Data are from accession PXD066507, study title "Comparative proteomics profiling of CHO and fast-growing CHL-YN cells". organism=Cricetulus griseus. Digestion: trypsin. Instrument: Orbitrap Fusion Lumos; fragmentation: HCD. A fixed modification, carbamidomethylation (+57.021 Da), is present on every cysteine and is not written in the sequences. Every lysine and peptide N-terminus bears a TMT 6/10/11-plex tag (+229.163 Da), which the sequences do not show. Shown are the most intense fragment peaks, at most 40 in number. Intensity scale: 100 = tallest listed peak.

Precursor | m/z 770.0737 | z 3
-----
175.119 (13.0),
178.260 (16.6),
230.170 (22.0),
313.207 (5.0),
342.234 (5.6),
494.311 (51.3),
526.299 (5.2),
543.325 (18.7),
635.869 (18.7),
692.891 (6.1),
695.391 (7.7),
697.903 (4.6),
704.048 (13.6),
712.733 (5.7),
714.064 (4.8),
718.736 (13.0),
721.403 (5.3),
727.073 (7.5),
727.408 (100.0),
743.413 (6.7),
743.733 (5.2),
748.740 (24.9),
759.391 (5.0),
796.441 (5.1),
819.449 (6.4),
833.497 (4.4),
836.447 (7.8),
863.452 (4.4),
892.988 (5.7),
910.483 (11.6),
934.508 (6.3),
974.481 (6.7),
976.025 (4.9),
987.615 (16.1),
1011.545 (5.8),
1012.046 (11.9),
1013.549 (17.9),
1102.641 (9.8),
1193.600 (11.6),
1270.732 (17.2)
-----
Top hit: M[Oxidation]M[Oxidation]LGETNPADSKPGTIR
P(correct): 0.99
Could also be: none found
PTMs: oxidation on M1 and oxidation on M2 | Elemental formula: C91[13C]8H168N24[15N]2O32S2 | Calculated monoisotopic mass: 2307.1968 Da | Precursor mass error: +1.0 ppm | Intensity explained: 45% | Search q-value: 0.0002 | Source protein: Nucleoside diphosphate kinase (LOC100765627, G3HBD3) | Location: 89-105 | Organism: Cricetulus griseus | Precursor neutral mass: 2307.199 Da | Order not shown by the fragments: M1-M2, G4-E5, P8-A9, S11-K12, P13-I16
Peak annotations:
175.119  y1
230.170  tag ion
494.311  y7 2+
526.299  y5-NH3
543.325  y5
635.869  y10 2+
692.891  y11 2+
743.413  y12 2+
748.740  parent-CH4SO 3+
759.391  b5-CH4SO
836.447  y14 2+
892.988  y15 2+
974.481  b7-CH4SO
987.615  y7
1102.641  y8
1270.732  y10